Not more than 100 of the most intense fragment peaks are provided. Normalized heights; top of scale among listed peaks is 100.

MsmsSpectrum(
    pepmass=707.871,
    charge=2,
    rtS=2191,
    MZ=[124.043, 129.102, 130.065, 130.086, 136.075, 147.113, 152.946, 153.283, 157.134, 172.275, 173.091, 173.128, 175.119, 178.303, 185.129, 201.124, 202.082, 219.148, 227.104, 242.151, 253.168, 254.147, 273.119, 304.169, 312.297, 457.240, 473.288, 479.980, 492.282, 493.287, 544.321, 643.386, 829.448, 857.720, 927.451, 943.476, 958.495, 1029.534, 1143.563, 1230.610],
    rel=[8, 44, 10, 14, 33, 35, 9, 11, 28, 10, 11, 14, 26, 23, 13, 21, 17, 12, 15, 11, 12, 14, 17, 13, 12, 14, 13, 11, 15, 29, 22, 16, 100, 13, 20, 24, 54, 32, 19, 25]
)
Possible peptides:
1. ALSNAEGEVAALNR | 99%
Chemical formula: C58H99N19O22
Theoretical neutral mass: 1413.7212 Da
Bonds covered: 9 of 13
Order not shown by the fragments: A1-L2, G7-E8, A11-N13
Annotated peaks:
175.12: y1
473.29: y4
544.32: y5
643.39: y6
829.45: y8
958.50: y9
1029.53: y10
1143.56: y11
1230.61: y12
185.13: b2
457.24: b5
254.15: b3-H2O
157.13: a2
173.13: int. LS-CO
201.12: int. LS
202.08: int. SN
242.15: int. VAA
273.12: int. SNA

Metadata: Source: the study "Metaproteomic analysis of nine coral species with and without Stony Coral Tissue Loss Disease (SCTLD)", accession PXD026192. The sample: organism: Pseudodiploria strigosa; material: coral nubbin (tissue with skeleton). The digesting enzyme was trypsin. Measurements were performed with Orbitrap Fusion Lumos as the instrument.